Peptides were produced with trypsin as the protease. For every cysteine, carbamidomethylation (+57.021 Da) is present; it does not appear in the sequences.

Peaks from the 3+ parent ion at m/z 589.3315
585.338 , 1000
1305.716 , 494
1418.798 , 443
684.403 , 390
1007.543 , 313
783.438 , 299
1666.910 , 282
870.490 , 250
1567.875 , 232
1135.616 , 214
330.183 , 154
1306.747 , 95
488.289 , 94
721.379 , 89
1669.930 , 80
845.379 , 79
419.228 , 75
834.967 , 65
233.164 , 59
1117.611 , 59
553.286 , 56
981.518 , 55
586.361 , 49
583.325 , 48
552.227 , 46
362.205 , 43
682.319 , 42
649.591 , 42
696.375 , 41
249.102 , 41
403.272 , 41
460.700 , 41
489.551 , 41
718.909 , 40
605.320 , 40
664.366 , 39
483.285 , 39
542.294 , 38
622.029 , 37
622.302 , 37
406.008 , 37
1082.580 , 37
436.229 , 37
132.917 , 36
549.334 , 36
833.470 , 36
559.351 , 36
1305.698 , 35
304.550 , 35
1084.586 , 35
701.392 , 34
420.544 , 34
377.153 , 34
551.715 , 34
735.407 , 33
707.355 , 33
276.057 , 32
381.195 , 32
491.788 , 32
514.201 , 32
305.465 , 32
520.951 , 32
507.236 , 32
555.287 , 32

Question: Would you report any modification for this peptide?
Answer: No reportable modification.

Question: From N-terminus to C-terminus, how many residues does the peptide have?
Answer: The peptide has 15 residues.

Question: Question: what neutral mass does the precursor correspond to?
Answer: Evaluating 3 × (m/z − 1.00728) gives 1764.973 Da.

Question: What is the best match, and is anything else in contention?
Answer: VTFLGLQHWVPELAR
Assignment confidence: 99%
Other contenders: none

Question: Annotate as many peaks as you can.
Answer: 330.18: b3-H2O, 419.23: int. TFLG, 436.23: int. GLQH, 488.29: y4, 583.33: prec-H2O^3, 585.34: y5, 684.40: y6, 701.39: y12-NH3^2, 783.44: y13^2, 870.49: y7, 1007.54: y8, 1082.58: b9, 1117.61: y9-H2O, 1135.62: y9, 1305.70: y11, 1418.80: y12, 1666.91: y14

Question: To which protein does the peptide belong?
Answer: Lactadherin (MFGE8, Q08431), residues 93 to 107.

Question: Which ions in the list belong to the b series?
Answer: b9.

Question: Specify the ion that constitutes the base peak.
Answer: The peak at m/z 585.338 is the ion y5, which here means the last 5 residues (PELAR), charge 1+.